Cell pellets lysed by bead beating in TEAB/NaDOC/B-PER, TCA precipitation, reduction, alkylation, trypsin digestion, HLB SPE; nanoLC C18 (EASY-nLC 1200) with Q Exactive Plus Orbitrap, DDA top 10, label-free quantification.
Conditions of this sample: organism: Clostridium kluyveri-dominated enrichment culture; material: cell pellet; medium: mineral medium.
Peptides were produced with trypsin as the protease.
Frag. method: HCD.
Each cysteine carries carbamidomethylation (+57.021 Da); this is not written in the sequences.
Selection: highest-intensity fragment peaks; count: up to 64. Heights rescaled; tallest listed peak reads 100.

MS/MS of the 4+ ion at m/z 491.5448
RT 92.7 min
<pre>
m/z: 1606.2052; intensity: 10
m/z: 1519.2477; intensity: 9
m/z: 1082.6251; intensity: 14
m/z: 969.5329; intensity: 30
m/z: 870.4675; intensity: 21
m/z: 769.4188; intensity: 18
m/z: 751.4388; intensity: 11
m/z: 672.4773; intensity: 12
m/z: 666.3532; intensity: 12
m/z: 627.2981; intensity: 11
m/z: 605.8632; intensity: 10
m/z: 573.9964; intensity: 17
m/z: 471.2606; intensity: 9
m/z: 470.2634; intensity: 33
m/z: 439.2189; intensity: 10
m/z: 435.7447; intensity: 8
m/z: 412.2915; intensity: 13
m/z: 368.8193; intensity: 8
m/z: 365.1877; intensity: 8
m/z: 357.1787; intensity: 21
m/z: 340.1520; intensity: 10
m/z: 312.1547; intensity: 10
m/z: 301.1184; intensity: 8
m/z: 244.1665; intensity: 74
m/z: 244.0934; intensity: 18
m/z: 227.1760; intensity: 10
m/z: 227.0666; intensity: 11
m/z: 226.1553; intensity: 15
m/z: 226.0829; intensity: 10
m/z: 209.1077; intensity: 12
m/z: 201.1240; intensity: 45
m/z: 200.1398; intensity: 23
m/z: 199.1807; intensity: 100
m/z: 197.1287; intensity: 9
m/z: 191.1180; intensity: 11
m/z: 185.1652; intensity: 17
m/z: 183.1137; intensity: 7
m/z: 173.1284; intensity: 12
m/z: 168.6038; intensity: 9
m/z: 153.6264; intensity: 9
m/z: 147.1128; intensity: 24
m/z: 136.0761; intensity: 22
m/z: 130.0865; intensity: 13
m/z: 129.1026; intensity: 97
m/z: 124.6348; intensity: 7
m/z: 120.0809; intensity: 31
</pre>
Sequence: LIQDIVAKIVTGNKPEPK
Confidence in the match: 99%
Molecular formula: C89H155N23O26
Calculated mass: 1962.1514 Da
Error: -0.6 ppm
Backbone bonds with an ion: 9 of 17
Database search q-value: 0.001
Order not fixed by the main ion series: Q3-D4, I5-A7, G12-E16
Assignments:
* 199.1807 = a2
* 129.1026 = y1-H2O
* 244.1665 = y2
* 201.1240 = internal VT
* 470.2634 = b4
* 969.5329 = y9
* 147.1128 = y1
* 200.1398 = internal AK
* 357.1787 = internal IQD
* 870.4675 = y8
* 244.0934 = internal QD
* 769.4188 = y7
* 573.9964 = b16^3
* 226.1553 = y2-H2O
* 1082.6251 = y10
* 412.2915 = internal IVAK
* 130.0865 = y1-NH3
* 173.1284 = internal VT-CO
* 227.1760 = b2
* 605.8632 = y11^2
* 435.7447 = y8^2
* 183.1137 = internal VT-H2O